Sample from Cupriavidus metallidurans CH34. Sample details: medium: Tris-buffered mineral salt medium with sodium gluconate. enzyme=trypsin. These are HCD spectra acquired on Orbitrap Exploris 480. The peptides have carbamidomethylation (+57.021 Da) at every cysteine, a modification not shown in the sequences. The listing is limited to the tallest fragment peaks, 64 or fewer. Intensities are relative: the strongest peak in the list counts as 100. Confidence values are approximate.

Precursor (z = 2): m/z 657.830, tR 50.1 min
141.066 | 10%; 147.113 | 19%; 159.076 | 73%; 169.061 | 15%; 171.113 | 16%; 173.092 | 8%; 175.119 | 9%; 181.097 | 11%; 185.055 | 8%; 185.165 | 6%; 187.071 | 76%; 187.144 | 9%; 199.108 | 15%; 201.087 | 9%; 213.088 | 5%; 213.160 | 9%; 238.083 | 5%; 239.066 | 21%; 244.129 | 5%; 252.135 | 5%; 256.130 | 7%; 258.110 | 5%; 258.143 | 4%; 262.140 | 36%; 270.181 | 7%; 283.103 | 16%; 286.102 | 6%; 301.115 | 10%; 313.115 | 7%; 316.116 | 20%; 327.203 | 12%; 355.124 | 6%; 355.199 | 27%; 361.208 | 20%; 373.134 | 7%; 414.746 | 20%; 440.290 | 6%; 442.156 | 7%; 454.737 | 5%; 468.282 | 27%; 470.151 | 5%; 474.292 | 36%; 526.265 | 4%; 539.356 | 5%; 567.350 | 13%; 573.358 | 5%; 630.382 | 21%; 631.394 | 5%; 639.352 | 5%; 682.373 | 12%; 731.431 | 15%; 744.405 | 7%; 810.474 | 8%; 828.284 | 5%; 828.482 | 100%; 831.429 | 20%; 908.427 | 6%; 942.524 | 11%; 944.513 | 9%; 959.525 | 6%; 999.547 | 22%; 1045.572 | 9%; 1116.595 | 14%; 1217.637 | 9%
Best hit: DAEGNPTGVLVDK - 99%
Mods: none
Calculated mass: 1313.6463 Da
Matched intensity: 75%
Source protein: Metal-dependent amidohydrolase with the TIM-barrel fold (Rmet_4653, Q1LEB1)
Taxon: Cupriavidus metallidurans
Observed mass: 1313.645 Da
Annotated peaks: 828.482 is y8, 187.071 is b2, 159.076 is a2, 262.140 is y2, 474.292 is y4, 468.282 is internal PTGVL, 355.199 is internal PTGV, 999.547 is y10, 630.382 is y6, 361.208 is y3, 316.116 is b3, 414.746 is y8++, 147.113 is y1, 171.113 is internal PT-CO, 283.103 is internal EGN-H2O, 169.061 is b2-H2O, 199.108 is internal PT, 731.431 is y7, 567.350 is internal PTGVLV, 181.097 is internal PT-H2O, 942.524 is y9, 301.115 is internal EGN, 201.087 is internal AE, 213.160 is internal VL, 173.092 is internal AE-CO, 810.474 is y8-H2O, 373.134 is b4, 256.130 is internal PTG, 270.181 is internal GVL, 185.165 is internal VL-CO, 355.124 is b4-H2O, 573.358 is y5, 470.151 is b5-NH3, 244.129 is y2-H2O, 258.110 is internal AEG, 258.143 is internal TGV